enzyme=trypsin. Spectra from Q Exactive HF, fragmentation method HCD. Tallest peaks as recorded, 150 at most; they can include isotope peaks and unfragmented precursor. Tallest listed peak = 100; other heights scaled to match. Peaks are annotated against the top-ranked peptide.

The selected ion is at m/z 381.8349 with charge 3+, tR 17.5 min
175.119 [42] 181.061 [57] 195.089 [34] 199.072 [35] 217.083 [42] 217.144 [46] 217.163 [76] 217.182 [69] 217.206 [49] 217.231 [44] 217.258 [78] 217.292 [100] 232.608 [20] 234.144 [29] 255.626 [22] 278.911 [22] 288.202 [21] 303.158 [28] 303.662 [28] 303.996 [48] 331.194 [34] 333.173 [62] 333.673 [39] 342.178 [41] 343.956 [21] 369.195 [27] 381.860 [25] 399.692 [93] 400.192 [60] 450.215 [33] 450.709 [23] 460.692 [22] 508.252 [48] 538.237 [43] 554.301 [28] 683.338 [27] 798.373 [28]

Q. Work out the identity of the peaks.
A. 175.119 -> y1 +R, 288.202 -> y2 +L, 554.301 -> y4 +EH, 683.338 -> y5 +E, 342.178 -> y5(2+), 798.373 -> y6 +D, 399.692 -> y6(2+), 450.215 -> y7(2+) +T, 333.173 -> y5-18(2+), 217.083 -> a2, 333.673 -> y5-18(2+) iso1, 400.192 -> y6(2+) iso1

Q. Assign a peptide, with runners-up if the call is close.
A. EDTDEEHLR (99%)

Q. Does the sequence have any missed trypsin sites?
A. The peptide contains none.